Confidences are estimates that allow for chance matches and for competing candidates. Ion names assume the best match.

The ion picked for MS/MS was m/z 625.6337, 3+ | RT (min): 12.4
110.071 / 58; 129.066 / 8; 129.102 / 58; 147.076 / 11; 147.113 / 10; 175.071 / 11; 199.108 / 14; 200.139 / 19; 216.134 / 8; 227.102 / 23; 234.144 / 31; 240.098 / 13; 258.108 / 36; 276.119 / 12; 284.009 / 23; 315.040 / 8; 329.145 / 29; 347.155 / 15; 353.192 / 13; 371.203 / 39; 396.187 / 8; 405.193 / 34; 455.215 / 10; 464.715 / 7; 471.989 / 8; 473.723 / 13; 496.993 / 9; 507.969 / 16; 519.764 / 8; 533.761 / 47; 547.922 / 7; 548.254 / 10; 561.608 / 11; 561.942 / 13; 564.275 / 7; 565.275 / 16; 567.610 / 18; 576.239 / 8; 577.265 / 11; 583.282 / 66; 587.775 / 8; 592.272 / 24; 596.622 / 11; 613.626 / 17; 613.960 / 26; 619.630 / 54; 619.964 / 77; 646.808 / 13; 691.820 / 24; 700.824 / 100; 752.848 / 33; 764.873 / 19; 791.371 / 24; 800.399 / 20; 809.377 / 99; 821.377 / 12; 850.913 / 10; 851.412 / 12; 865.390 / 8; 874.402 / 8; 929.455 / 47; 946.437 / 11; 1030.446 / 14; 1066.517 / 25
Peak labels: y1 at 147.113, y2 at 234.144, y3 at 371.203, y5 at 583.282, y7 at 809.377, y7 2+ at 405.193, y8 at 946.437, y8 2+ at 473.723, y10 2+ at 587.775, y12 2+ at 700.824, y13 2+ at 764.873, y15 2+ at 850.913, y15 3+ at 567.610, y16 3+ at 596.622, b2 at 175.071, b3 at 276.119, b4 at 347.155, b9 at 929.455, b10 at 1066.517, b10 2+ at 533.761, b12 2+ at 646.808, b14 2+ at 752.848, b15 2+ at 821.377, y1-H2O at 129.102, y2-H2O at 216.134, y3-H2O at 353.192, y5-H2O at 565.275, y7-H2O at 791.371, y7-H2O 2+ at 396.187, y8-H2O 2+ at 464.715, y12-H2O 2+ at 691.820, b3-H2O at 258.108, b4-H2O at 329.145, a2 at 147.076, prec-H2O 3+ at 619.630, PE-CO internal at 199.108, AK internal at 200.139, PE internal at 227.102, PEVE internal at 455.215, PEPDH internal at 576.239, PEVEH internal at 592.272, Imm-H at 110.071, prec-H2O 3+ M+1 at 619.964, y15 2+ M+1 at 851.412
First choice: SSTAKPEVEHPEPDHSK (confident, 99%)
Molecular formula: C79H123N23O30
Calculated mass: 1873.8806 Da
Error: -0.7 ppm
Cleavages seen: 12 of 16

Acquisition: The sample is from Homo sapiens. Protein cleavage by trypsin. The fragmentation method was HCD.